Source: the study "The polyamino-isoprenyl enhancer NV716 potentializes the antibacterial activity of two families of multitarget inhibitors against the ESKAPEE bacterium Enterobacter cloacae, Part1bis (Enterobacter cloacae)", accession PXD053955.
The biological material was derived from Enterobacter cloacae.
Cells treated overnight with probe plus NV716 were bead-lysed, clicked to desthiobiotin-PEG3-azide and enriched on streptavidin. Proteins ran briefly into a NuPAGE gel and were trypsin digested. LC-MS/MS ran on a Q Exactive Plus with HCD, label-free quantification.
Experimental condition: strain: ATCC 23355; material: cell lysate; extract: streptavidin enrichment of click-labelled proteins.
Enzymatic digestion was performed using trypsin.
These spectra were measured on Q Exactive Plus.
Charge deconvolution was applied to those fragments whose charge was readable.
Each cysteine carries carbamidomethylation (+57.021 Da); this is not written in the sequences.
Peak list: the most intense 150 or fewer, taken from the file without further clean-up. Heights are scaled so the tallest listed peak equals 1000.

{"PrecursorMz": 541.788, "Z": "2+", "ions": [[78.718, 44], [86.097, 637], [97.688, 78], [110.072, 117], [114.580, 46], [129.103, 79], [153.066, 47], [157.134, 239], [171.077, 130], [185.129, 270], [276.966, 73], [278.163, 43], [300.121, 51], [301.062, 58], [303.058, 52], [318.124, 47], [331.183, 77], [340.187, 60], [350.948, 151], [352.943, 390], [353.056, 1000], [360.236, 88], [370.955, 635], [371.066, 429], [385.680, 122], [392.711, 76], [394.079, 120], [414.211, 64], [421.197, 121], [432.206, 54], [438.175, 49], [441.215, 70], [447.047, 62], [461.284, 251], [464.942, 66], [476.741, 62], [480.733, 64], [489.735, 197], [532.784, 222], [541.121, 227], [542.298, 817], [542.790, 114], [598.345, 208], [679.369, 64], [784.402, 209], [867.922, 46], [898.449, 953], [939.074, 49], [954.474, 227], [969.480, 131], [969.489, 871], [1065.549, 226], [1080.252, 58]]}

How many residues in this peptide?
Peptide length = 10 residues.

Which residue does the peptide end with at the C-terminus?
K (lysine).

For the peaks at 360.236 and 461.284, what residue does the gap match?
A residue mass of 101.048, that of threonine (T), matches the observed gap of 101.048.

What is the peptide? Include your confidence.
IANGEHTGRK
How sure: 0.99

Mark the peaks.
898.45 is y8+; 969.49 is y9+; 86.10 is L/I immonium; 185.13 is b2+; 461.28 is y4+; 157.13 is a2+; 532.78 is prec-H2O++; 784.40 is y7+; 598.35 is y5+; 110.07 is H immonium; 360.24 is y3+; 129.10 is y1-H2O+; 392.71 is y7++; 441.22 is y8-NH3++; 476.74 is y9-NH3++; 438.18 is int(NGEH)

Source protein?
Uncharacterized protein (DP202_02825, A0A330GGT5), residues 64 to 73 (shared; other genes: 5).

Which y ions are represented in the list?
y3, y4, y5, y7, y8 and y9.